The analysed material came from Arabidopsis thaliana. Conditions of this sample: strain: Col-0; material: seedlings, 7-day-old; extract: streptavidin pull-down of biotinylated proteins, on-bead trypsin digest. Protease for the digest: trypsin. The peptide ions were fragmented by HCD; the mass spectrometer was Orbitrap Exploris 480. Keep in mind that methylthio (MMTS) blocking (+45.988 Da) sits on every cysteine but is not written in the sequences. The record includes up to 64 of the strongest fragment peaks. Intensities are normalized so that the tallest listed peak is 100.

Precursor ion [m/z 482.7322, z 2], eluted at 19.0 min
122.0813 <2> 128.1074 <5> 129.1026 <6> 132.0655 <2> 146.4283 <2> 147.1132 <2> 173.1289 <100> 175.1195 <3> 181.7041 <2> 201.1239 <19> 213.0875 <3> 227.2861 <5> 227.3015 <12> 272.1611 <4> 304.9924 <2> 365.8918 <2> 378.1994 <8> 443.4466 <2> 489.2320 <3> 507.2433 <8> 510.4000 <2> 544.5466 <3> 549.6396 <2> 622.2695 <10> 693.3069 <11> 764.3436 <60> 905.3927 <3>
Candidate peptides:
1) TVAADEGSSK [99%]
Mods: none
Backbone bonds with an ion: 6 of 9
Source protein: FACT complex subunit SSRP1 (SSRP1, Q05153)
Organism: Arabidopsis thaliana
Observed mass: 963.450 Da
Stretches of unproven order: T1-V2, G7-S9
Ion assignments: 129.1026: y1-H2O, 147.1132: y1, 173.1289: a2, 201.1239: b2, 272.1611: b3, 378.1994: y4, 489.2320: y5-H2O, 507.2433: y5, 622.2695: y6, 693.3069: y7, 764.3436: y8